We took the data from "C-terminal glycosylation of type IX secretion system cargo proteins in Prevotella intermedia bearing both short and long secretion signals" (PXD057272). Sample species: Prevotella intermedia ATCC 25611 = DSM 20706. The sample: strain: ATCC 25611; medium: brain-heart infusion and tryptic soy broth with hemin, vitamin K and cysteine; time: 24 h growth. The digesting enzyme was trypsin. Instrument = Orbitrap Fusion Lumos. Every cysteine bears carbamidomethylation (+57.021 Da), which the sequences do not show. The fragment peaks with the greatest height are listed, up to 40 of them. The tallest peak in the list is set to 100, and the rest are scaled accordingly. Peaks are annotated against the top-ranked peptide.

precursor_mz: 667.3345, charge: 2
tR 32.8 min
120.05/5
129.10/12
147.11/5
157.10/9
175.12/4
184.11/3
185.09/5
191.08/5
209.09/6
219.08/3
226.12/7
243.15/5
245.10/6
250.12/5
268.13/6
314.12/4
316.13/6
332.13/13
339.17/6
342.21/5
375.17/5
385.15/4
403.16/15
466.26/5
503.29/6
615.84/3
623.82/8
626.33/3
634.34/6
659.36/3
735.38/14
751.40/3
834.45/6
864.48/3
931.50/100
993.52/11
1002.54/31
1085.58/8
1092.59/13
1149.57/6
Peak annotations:
| m/z | ion |
|---|---|
| 157.10 | a2 |
| 175.12 | y1 |
| 185.09 | b2 |
| 191.08 | M[+15.9949]A-CO internal |
| 219.08 | M[+15.9949]A internal |
| 245.10 | PM[+15.9949] internal |
| 268.13 | b3-CH4SO |
| 314.12 | b3-H2O |
| 316.13 | PM[+15.9949]A internal |
| 332.13 | b3 |
| 339.17 | b4-CH4SO |
| 375.17 | a4 |
| 385.15 | b4-H2O |
| 403.16 | b4 |
| 466.26 | y9(2+) |
| 503.29 | y5 |
| 623.82 | y12(2+) |
| 634.34 | y6 |
| 735.38 | y7 |
| 834.45 | y8 |
| 931.50 | y9 |
| 1002.54 | y10 |
| 1085.58 | y11-CH4SO |
| 1149.57 | y11 |
Putative IDs:
#1 SPM[+15.9949]APVTMGLASR, probability 0.99
Chemical formula: C55H96N16O18S2; Calculated monoisotopic mass: 1332.6530 Da; Precursor error: +1.1 ppm; Intensity explained: 75%; Bond coverage: 9 of 12; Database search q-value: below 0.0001; Measured neutral mass: 1332.654 Da
Probable co-eluting peptide: NKVEIDQLTFK, charge 2, m/z 667.87; its peaks: y1 147.11, b2 243.15, b3 342.21, y6 751.40, y7 864.48, y8 993.52, y9 1092.59